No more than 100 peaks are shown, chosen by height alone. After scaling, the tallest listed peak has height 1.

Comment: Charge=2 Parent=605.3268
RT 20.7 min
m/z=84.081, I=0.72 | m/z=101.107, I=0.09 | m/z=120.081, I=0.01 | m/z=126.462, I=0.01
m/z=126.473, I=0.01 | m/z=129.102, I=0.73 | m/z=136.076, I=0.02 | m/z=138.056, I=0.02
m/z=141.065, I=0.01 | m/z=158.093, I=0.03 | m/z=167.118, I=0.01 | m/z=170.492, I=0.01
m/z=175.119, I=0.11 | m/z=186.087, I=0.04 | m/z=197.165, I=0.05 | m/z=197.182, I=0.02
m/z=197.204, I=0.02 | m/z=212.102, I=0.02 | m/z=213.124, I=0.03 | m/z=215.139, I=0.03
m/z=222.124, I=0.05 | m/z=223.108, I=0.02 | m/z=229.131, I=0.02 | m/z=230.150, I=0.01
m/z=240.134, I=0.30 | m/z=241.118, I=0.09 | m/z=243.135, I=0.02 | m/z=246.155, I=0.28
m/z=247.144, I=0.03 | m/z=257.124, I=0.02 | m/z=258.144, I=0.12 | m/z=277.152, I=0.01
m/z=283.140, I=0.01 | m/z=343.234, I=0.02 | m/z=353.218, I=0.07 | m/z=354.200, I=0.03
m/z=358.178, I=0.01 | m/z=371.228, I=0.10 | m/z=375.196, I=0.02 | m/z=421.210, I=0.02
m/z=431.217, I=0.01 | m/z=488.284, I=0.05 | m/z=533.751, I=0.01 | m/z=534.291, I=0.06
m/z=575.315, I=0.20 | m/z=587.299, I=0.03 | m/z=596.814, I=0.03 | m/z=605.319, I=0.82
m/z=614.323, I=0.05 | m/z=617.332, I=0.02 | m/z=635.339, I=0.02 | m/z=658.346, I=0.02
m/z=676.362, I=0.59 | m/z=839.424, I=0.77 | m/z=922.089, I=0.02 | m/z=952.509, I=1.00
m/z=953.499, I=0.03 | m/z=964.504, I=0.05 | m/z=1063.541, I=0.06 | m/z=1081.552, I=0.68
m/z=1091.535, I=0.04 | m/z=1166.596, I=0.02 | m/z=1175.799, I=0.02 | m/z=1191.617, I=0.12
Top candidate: KELYTSLEAR
Assignment confidence: secure
Modified residues: none
Chemical formula: C53H88N14O18
Calculated monoisotopic mass: 1208.6401 Da
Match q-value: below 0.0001
Source protein: Globin-sensor domain-containing protein (SMACR_00294, A0A8S9A5U9)
Taxon: Sordaria macrospora
Ion assignments: 175.119 is y1 | 246.155 is y2 | 375.196 is y3 | 488.284 is y4 | 575.315 is y5 | 676.362 is y6 | 839.424 is y7 | 952.509 is y8 | 1081.552 is y9 | 258.144 is b2 | 371.228 is b3 | 534.291 is b4 | 635.339 is b5 | 964.504 is b8 | 158.093 is y1-NH3 | 229.131 is y2-NH3 | 658.346 is y6-H2O | 1063.541 is y9-H2O | 240.134 is b2-H2O | 241.118 is b2-NH3 | 353.218 is b3-H2O | 354.200 is b3-NH3 | 617.332 is b5-H2O | 101.107 is a1 | 230.150 is a2 | 343.234 is a3 | 596.814 is p-NH3^2+ | 215.139 is int. EL-CO | 243.135 is int. EL | 277.152 is int. LY | 84.081 is Imm-K-NH3 | 136.076 is Imm-Y

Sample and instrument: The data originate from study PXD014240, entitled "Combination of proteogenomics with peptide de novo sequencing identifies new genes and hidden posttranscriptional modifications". The biological material was derived from Sordaria macrospora. The sample: strain: R19027 (wild type); genotype: wild type; genome: PRJNA391581; material: mycelium; time: 7 days; medium: BMM liquid medium; method: trypsin digestion, pH 8. Digestion protease: trypsin.